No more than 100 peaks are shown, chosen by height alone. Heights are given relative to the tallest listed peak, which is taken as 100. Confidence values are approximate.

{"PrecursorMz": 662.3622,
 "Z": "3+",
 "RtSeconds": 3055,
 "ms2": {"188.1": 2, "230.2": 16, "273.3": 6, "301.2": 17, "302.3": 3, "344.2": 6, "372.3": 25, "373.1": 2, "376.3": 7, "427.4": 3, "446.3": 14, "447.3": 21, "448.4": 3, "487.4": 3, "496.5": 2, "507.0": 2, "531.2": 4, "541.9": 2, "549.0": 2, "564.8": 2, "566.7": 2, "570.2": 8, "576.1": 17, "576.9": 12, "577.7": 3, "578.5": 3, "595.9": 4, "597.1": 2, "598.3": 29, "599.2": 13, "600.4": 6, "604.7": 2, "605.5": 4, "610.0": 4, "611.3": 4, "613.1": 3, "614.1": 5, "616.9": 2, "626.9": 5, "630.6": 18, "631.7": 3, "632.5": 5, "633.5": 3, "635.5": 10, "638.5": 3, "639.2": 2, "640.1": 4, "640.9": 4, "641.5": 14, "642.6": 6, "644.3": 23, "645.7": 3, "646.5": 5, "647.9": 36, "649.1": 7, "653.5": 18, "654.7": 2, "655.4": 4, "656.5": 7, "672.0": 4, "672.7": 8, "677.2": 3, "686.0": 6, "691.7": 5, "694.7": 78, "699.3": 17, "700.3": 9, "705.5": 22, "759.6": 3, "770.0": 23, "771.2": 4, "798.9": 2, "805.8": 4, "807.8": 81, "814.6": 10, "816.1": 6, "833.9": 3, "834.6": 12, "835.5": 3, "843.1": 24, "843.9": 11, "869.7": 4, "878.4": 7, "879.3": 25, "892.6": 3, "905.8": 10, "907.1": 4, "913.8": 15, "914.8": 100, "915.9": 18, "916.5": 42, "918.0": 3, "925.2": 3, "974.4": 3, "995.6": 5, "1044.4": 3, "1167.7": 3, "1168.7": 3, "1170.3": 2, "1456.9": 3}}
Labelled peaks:
a1: 273.3
b1: 301.2
b2: 372.3
b2 13C: 373.1
y1: 376.3
y2: 447.3
y2 13C: 448.4
b10^2 or y3: 576.1
b4: 598.3
b4 13C: 599.2
b11^2: 640.9
y10^2: 644.3
y11^2: 694.7
b5: 699.3
b5 13C: 700.3
y4 or b12^2: 705.5
b13^2: 770.0
y13^2: 807.8
y5: 834.6
y14^2: 843.1
b9: 995.6
Interpretation: (+229.16)-AAPETPGAAREEEAK(+229.16) 99%
Mods: a TMT 6/10/11-plex tag on the N-terminus and a TMT 6/10/11-plex tag on K15 | Elemental formula: C79[13C]8H143N21[15N]2O29 | Share of listed intensity explained: 42% | Cleavages seen: 9 of 14 | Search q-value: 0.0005 | Organism: Paratrimastix pyriformis | Measured neutral mass: 1984.065 Da | Order not shown by the fragments: P3-E4, P6-A9

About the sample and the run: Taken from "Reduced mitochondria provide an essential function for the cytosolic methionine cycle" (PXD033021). Sample organism: Paratrimastix pyriformis. Digestion was done with trypsin. Note that the data were acquired on Orbitrap Fusion with CID fragmentation. The fragment scans are low resolution (about ±0.5 m/z).